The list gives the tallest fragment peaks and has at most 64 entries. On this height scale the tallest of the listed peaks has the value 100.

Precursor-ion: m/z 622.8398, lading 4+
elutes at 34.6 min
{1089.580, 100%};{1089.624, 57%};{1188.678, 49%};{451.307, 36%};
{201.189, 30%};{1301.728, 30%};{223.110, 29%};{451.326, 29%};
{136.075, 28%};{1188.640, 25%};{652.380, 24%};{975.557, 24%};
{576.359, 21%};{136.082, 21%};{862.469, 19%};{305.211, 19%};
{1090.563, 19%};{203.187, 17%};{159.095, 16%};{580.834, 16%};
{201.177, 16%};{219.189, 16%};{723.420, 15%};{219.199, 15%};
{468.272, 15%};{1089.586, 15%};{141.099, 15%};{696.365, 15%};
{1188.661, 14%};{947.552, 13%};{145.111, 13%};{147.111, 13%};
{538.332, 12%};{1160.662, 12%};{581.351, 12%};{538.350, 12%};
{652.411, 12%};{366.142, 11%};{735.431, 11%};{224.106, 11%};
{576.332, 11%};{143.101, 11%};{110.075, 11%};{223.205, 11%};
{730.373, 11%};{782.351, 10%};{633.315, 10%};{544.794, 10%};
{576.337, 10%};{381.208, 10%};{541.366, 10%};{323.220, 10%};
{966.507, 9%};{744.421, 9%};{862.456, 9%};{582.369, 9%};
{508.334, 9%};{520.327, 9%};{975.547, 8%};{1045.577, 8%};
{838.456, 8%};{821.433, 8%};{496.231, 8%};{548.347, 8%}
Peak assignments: 451.326 y1 | 538.350 y2 | 723.420 y4 | 838.456 y5 | 576.337 b2 | 381.208 b4^2 | 862.469 b5 | 975.557 b6 | 1089.586 b7 | 1188.661 b8 | 1301.728 b9 | 744.421 b11^2 | 821.433 y5-NH3 | 735.431 b11-H2O^2 | 548.347 a2 | 947.552 a6 | 1160.662 a8 | 136.075 Imm-Y | 305.211 whole tag
Interpretation: (itraq8)-RN(deam)GQTLNVLVSYDANSK(itraq8)
Estimated confidence: high, 90%
Runners-up: none found
Mods: an iTRAQ 8-plex tag on the N-terminus, deamidation on N2 and an iTRAQ 8-plex tag on K17; Elemental formula: C93[13C]14H178N30[15N]2O35; Calculated monoisotopic mass: 2487.3543 Da; Mass error: -9.7 ppm; Neutral mass: 2487.330 Da

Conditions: The analysed material came from Arachis hypogaea. Sample details: run type: fraction series; material: shell; extract: high-pH reversed-phase peptide fraction; itraq channels: mixed treatment conditions. Enzymatic digestion was performed using trypsin. Measurements were performed with TripleTOF 5600 as the instrument.